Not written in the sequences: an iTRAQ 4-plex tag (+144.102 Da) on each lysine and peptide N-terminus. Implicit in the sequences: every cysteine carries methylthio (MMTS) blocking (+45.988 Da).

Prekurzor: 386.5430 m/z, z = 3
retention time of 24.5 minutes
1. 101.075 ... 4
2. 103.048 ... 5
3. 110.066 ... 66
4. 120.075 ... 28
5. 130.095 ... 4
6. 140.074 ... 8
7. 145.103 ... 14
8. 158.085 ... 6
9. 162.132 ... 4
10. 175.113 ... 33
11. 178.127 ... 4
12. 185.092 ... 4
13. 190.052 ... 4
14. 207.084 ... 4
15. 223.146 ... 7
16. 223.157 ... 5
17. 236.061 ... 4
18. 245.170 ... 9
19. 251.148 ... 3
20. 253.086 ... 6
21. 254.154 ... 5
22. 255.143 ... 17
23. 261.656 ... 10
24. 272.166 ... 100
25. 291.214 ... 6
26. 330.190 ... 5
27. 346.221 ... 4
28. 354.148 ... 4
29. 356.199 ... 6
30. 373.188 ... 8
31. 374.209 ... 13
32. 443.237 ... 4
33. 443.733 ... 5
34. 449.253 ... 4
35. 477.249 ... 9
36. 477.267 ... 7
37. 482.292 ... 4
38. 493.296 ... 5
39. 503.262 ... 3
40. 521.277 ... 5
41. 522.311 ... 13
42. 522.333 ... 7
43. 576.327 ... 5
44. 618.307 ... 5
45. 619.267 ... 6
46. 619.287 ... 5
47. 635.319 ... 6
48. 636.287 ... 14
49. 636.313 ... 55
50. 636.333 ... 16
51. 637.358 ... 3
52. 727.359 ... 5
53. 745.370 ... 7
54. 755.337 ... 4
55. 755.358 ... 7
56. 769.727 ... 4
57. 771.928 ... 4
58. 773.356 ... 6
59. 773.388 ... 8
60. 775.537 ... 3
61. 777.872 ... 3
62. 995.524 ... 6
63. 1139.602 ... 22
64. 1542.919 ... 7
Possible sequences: {"QTFDHIPR": "near certain, 99%"}
Molecular formula: C49[13C]3H80N15[15N]O14; Theoretical neutral mass: 1156.6111 Da; Precursor error: -3.4 ppm; Intensity explained: 42%; Bonds covered: 6 of 7; Order taken from the database: P7-R8
What each peak is: a(1) (245.170), y(2)-NH3 (255.143), y(4)++ (261.656), y(2) (272.166), a(2) (346.221), b(2)-H2O (356.199), b(2) (374.209), y(7)++ (443.237), b(6)++ (443.733), a(3) (493.296), b(3)-H2O (503.262), b(3) (521.277), y(4) (522.311), b(4)-H2O (618.307), b(4)-NH3 (619.287), b(4) (636.313), a(5) (745.370), b(5)-H2O (755.358), b(5) (773.356)

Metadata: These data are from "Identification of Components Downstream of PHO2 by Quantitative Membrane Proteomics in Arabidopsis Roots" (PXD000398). The analysed material came from Arabidopsis thaliana. Sample conditions: material: root; fraction: SCX fraction 48. Protease for the digest: trypsin. Data were collected on TripleTOF 5600.